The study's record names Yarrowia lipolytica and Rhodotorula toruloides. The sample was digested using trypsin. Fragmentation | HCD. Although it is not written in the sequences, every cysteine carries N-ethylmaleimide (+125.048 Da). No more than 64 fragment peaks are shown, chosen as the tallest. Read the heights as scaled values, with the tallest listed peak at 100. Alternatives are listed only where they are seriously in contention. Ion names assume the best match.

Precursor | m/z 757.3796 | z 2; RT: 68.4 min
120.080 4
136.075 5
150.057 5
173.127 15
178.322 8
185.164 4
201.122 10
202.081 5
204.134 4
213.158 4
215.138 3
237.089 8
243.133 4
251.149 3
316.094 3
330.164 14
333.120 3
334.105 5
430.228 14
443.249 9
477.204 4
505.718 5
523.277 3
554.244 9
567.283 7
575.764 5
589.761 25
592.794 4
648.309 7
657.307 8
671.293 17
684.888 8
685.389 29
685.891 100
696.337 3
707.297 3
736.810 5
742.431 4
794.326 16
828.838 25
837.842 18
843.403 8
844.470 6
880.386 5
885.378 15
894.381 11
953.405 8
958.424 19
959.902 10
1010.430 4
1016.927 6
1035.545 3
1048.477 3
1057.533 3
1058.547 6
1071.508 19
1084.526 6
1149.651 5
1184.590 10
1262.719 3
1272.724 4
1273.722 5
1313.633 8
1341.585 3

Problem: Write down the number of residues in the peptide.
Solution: The peptide is 13 residues long.

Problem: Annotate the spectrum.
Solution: 204.134 y2 +GK, 430.228 y4 +PE, 567.283 y5 +H, 843.403 y7 +FE, 958.424 y8 +D, 1071.508 y9 +L, 1184.590 y10 +L, 592.794 y10++, 1313.633 y11 +E, 201.122 b2 +SL, 330.164 b3 +E, 443.249 b4 +L, 1084.526 b9, 648.309 y11-H2O++, 173.127 a2, 120.080 imm F

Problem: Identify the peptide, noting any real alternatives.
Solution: {"SLELLDFEHPEGK": 0.99}